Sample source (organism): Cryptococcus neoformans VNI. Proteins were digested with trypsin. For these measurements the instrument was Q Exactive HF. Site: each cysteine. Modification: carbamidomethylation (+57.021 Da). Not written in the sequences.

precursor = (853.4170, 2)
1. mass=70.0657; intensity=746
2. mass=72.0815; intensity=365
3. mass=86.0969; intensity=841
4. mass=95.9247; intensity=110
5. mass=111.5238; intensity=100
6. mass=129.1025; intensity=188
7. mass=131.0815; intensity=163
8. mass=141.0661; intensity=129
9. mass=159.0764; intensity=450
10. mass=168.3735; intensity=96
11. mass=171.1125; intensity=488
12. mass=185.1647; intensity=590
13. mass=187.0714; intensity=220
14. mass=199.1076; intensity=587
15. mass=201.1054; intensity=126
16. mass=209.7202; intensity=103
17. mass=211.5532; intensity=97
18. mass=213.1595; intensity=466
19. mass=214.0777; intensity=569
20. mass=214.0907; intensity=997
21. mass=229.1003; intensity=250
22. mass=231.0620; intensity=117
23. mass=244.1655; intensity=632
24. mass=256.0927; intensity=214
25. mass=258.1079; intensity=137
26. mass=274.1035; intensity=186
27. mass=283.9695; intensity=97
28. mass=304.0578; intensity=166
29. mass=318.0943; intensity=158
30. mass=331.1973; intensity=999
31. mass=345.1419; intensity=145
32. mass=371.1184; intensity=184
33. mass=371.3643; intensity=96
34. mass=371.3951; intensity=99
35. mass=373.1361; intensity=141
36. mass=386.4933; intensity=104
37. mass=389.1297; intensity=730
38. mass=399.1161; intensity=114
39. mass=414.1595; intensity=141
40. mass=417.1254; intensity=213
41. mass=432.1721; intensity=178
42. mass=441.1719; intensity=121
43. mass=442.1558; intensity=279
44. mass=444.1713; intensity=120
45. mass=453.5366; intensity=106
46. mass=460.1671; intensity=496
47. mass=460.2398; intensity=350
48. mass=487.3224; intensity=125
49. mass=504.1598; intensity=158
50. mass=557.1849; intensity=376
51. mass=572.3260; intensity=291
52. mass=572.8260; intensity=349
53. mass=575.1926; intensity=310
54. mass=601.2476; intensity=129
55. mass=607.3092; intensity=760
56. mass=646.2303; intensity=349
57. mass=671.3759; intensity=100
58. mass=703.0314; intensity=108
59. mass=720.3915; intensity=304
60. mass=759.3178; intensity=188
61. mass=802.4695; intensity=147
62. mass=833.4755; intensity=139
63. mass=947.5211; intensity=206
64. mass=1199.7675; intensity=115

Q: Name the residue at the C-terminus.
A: Residue: lysine (K).

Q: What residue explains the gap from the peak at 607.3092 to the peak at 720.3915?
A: Gap 113.0823: leucine or isoleucine (L/I), residue mass 113.0841.

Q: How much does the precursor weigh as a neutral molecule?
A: The neutral mass is 1704.819 Da, from (m/z − 1.00728) × 2.

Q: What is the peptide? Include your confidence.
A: ASDDADALNLIFESPK [near certain]

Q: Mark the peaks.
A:
- y2, 244.17
- y3, 331.20
- y4, 460.24
- y5, 607.31
- y6, 720.39
- y7, 833.48
- y8, 947.52
- b2, 159.08
- b3, 274.10
- b4, 389.13
- b5, 460.17
- b6, 575.19
- b7, 646.23
- b8, 759.32
- y1-H2O, 129.10
- b2-H2O, 141.07
- b3-H2O, 256.09
- b4-H2O, 371.12
- b5-H2O, 442.16
- b6-H2O, 557.18
- a2, 131.08
- a5, 432.17
- internal DA, 187.07
- internal DD, 231.06
- internal ADA, 258.11
- internal SDD, 318.09
- internal DADA, 373.14
- internal DDAD, 417.13
- imm(P), 70.07
- imm(L/I), 86.10

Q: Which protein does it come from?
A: DNA sliding clamp PCNA (CNAG_06079, J9VVL7), residues 92 to 107.